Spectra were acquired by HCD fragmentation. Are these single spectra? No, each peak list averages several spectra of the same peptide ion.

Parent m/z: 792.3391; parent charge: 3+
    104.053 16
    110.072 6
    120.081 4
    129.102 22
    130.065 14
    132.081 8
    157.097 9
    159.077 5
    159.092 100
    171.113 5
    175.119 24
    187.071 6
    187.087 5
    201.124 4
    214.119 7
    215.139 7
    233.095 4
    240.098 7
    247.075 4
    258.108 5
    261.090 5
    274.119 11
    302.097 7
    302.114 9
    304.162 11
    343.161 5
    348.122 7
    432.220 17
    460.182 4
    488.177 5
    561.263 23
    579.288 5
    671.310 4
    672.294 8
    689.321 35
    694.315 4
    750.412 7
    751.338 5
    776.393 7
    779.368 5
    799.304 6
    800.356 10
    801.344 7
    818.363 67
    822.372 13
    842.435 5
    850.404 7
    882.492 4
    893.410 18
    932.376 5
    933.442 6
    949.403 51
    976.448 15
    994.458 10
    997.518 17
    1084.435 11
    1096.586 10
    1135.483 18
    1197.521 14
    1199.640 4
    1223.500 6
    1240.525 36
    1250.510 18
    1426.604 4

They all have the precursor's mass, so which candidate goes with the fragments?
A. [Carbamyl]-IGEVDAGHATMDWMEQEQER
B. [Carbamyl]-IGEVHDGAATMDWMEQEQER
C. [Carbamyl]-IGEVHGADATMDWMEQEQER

B - [Carbamyl]-IGEVHDGAATMDWMEQEQER. Matching b and y ions: 17 for A, 20 for B and 18 for C.

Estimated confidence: near certain, 99%
Marked peaks: [(159.092, "immonium W"), (818.363, "y(6)"), (949.403, "y(7)"), (1240.525, "b(12)"), (689.321, "y(5)"), (175.119, "y(1)"), (561.263, "y(4)"), (129.102, "a(1)"), (1135.483, "y(8)"), (893.410, "b(9)"), (1250.510, "y(9)"), (432.220, "y(3)"), (104.053, "immonium M"), (976.448, "b(10)-H2O"), (822.372, "b(8)"), (274.119, "internal DW-CO"), (304.162, "y(2)"), (994.458, "b(10)"), (800.356, "y(6)-H2O"), (302.114, "internal DW"), (157.097, "b(1)"), (672.294, "y(5)-NH3"), (214.119, "b(2)"), (801.344, "y(6)-NH3"), (240.098, "internal EQ-H2O"), (348.122, "internal TMD"), (110.072, "immonium H"), (187.071, "internal GE"), (751.338, "b(7)"), (343.161, "b(3)"), (258.108, "internal EQ"), (579.288, "b(5)"), (261.090, "internal ME"), (159.077, "internal GE-CO"), (932.376, "y(7)-NH3"), (247.075, "internal MD"), (233.095, "internal TM"), (1426.604, "b(13)"), (671.310, "y(5)-H2O"), (694.315, "b(6)")]